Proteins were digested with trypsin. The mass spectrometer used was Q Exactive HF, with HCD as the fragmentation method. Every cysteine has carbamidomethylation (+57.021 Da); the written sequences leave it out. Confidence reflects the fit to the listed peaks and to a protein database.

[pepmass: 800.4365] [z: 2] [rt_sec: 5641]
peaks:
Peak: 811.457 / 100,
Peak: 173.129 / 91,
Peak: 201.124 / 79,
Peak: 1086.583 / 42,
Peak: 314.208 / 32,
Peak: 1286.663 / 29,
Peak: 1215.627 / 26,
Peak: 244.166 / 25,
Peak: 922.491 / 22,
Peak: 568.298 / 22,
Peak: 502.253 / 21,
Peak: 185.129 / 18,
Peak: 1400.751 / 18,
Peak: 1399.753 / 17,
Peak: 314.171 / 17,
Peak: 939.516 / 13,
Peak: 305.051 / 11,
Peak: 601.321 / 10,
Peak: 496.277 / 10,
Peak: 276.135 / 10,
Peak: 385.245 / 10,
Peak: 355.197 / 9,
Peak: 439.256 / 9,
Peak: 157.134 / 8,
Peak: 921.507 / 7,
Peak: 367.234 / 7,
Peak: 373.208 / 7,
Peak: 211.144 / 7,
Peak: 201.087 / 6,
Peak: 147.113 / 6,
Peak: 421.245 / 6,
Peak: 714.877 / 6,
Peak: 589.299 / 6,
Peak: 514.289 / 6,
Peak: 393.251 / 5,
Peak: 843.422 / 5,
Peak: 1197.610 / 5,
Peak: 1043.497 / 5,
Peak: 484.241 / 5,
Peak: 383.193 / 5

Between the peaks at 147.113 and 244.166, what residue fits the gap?
The match is proline (P): gap 97.053, residue mass 97.053.

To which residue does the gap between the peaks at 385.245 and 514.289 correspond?
The peaks are 129.044 apart, matching glutamate (E) with residue mass 129.043.

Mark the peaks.
147.113 → y1+ +K
244.166 → y2+ +P
373.208 → y3+ +E
502.253 → y4+ +E
601.321 → y5+ +V
811.457 → y7+ +PL
939.516 → y8+ +Q
1086.583 → y9+ +F
1215.627 → y10+ +E
1286.663 → y11+ +A
1399.753 → y12+ +L
201.124 → b2+ +TV
314.208 → b3+ +L
385.245 → b4+ +A
514.289 → b5+ +E
355.197 → y3-H2O+
484.241 → y4-H2O+
921.507 → y8-H2O+
922.491 → y8-NH3+
1197.610 → y10-H2O+
367.234 → b4-H2O+
496.277 → b5-H2O+
173.129 → a2+
157.134 → LA-CO internal
185.129 → LA internal
201.087 → AE internal
211.144 → PL internal
276.135 → FQ internal
314.171 → LAE internal
439.256 → PLVE internal
568.298 → PLVEE internal
1400.751 → y12+ isotope

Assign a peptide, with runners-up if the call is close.
TVLAEFQPLVEEPK 99%

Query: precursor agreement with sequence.
A theoretical m/z of 800.4351 puts the error at +1.8 ppm.

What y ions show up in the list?
y1, y2, y3, y4, y5, y7, y8, y9, y10, y11 and y12.